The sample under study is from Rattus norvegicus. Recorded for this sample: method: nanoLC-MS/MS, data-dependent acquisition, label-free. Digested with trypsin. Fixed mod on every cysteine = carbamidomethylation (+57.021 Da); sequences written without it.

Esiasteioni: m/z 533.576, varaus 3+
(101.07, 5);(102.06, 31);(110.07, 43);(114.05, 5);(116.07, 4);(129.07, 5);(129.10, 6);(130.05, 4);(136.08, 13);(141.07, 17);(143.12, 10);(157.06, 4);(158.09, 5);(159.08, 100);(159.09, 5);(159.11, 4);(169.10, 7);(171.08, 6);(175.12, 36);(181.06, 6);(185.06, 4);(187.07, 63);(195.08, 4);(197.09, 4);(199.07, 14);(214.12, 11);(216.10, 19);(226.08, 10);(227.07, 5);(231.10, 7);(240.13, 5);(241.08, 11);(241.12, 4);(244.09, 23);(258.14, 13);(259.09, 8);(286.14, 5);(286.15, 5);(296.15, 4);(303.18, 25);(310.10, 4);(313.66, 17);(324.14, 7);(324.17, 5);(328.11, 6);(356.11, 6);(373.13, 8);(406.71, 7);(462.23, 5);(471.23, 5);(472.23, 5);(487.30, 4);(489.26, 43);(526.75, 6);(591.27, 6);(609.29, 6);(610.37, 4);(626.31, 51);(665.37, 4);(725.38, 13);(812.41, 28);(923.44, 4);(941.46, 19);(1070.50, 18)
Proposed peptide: DAVNEEESVHWQR
Match probability: 0.99
Modified residues: none
Monoisotopic mass: 1597.7121 Da
Cleavages seen: 10 of 12
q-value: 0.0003
Peak identities: 175.12 = y1, 303.18 = y2, 489.26 = y3, 626.31 = y4, 313.66 = y4(2+), 725.38 = y5, 812.41 = y6, 406.71 = y6(2+), 941.46 = y7, 471.23 = y7(2+), 1070.50 = y8, 187.07 = b2, 286.14 = b3, 158.09 = y1-NH3, 286.15 = y2-NH3, 472.23 = y3-NH3, 609.29 = y4-NH3, 923.44 = y7-H2O, 462.23 = y7-H2O(2+), 526.75 = y8-H2O(2+), 591.27 = y9-H2O(2+), 159.08 = a2, 258.14 = a3, 214.12 = int. VN, 216.10 = int. NE-CO, 226.08 = int. NE-H2O, 231.10 = int. EE-CO, 241.08 = int. EE-H2O, 244.09 = int. NE, 259.09 = int. EE, 296.15 = int. HW-CO, 324.14 = int. HW, 324.17 = int. SVH, 373.13 = int. NEE, 101.07 = Q immonium, 102.06 = E immonium, 110.07 = H immonium, 159.09 = W immonium